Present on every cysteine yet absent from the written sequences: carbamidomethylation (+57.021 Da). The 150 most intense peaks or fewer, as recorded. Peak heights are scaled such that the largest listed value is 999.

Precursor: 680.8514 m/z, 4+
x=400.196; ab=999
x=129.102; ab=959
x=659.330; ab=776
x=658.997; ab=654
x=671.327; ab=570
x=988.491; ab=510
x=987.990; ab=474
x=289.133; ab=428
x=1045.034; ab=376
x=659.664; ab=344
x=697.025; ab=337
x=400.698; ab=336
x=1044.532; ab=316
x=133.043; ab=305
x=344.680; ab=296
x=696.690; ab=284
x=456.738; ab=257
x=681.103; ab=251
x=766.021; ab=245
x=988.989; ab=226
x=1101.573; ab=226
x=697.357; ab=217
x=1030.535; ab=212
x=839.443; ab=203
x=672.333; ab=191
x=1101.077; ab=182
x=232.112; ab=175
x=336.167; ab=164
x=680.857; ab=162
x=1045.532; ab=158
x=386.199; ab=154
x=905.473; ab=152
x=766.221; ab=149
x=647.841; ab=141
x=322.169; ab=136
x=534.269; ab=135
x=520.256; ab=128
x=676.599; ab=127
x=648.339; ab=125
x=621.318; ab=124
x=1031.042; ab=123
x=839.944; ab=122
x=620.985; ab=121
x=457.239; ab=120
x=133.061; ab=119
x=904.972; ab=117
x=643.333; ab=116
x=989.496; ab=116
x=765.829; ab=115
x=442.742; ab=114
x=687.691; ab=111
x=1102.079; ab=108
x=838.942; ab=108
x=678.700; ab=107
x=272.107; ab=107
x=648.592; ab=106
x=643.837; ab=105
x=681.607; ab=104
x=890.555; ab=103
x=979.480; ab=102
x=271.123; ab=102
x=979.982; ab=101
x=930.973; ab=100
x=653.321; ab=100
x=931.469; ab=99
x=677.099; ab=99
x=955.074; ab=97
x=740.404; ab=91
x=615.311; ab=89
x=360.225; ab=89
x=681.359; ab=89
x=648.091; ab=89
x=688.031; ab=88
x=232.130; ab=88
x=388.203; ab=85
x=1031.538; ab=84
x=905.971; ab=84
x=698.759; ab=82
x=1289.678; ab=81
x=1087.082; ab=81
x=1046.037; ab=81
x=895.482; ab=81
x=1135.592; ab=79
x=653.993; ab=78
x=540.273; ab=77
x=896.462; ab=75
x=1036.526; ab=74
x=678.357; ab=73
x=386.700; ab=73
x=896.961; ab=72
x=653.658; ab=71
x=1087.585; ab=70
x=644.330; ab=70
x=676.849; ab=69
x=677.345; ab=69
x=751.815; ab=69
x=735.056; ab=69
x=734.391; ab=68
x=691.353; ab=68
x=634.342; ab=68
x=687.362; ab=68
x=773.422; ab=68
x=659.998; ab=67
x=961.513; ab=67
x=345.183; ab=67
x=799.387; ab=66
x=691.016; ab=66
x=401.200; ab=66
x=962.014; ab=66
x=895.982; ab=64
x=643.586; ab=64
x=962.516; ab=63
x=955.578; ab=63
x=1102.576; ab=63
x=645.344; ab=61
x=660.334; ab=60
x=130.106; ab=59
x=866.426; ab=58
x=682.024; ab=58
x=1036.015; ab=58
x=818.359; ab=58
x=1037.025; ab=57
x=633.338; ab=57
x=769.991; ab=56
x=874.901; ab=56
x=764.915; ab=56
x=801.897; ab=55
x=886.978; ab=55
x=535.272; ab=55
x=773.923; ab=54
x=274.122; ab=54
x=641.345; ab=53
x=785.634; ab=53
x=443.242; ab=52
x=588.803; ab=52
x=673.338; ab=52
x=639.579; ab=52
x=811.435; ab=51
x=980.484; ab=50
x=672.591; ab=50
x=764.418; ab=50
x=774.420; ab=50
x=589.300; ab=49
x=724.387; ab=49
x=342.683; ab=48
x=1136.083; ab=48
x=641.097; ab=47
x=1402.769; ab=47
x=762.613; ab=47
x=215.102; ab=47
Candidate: DRVYHQLMGHRPQLENLLCKVN
Assignment confidence: confident
PTMs: only the fixed ones
Molecular formula: C117H190N38O33S2
Theoretical neutral mass: 2719.3799 Da
Precursor error: -1.2 ppm
Explained intensity: 64%
Observed mass: 2719.376 Da
Specificity: one end was not made by the enzyme
Annotated peaks:
  133.061 y(1) +N
  232.130 y(2) +V
  360.225 y(3) +K
  520.256 y(4) +C
  633.338 y(5) +L
  839.443 y(14) 2+
  904.972 y(15) 2+ +M
  961.513 y(16) 2+ +L
  641.345 y(16) 3+
  534.269 b(4)
  671.327 b(5) +H
  336.167 b(5) 2+
  799.387 b(6) +Q
  400.196 b(6) 2+
  456.738 b(7) 2+ +L
  540.273 b(13) 3+
  930.973 b(15) 2+ +LE
  620.985 b(15) 3+
  987.990 b(16) 2+ +N
  658.997 b(16) 3+
  1044.532 b(17) 2+ +L
  696.690 b(17) 3+
  1101.077 b(18) 2+ +L
  734.391 b(18) 3+
  215.102 y(2)-NH3
  896.462 y(15)-NH3 2+
  653.321 b(5)-H2O
  979.480 b(16)-NH3 2+
  1036.015 b(17)-NH3 2+
  643.333 a(5)
  676.599 p-NH3 4+
  680.857 p 4+
  274.122 LC internal
  289.133 CK internal
  388.203 CKV internal
  133.043 imm(C(cam))
  400.698 b(6) 2+ isotope
  401.200 b(6) 2+ 2nd isotope
  457.239 b(7) 2+ isotope
  535.272 b(4) isotope
  621.318 b(15) 3+ isotope
  659.330 b(16) 3+ isotope
  659.664 b(16) 3+ 2nd isotope
  659.998 b(16) 3+ 3rd isotope
  672.333 b(5) isotope
  673.338 b(5) 2nd isotope
  676.849 p-NH3 4+ isotope
  677.099 p-NH3 4+ 2nd isotope
  677.345 p-NH3 4+ 3rd isotope
  681.103 p 4+ isotope
  681.359 p 4+ 2nd isotope
  681.607 p 4+ 3rd isotope
  697.025 b(17) 3+ isotope
  697.357 b(17) 3+ 2nd isotope
  839.944 y(14) 2+ isotope
  896.961 y(15)-NH3 2+ isotope
  905.473 y(15) 2+ isotope
  905.971 y(15) 2+ 2nd isotope
  931.469 b(15) 2+ isotope
  962.014 y(16) 2+ isotope
  962.516 y(16) 2+ 2nd isotope
  979.982 b(16)-NH3 2+ isotope
  980.484 b(16)-NH3 2+ 2nd isotope
  988.491 b(16) 2+ isotope
  988.989 b(16) 2+ 2nd isotope
  989.496 b(16) 2+ 3rd isotope
  1045.034 b(17) 2+ isotope
  1045.532 b(17) 2+ 2nd isotope
  1046.037 b(17) 2+ 3rd isotope
  1101.573 b(18) 2+ isotope
  1102.079 b(18) 2+ 2nd isotope
  1102.576 b(18) 2+ 3rd isotope

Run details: Enzyme: Asp-N. MS2 spectra: HCD, acquired on Orbitrap Exploris 480.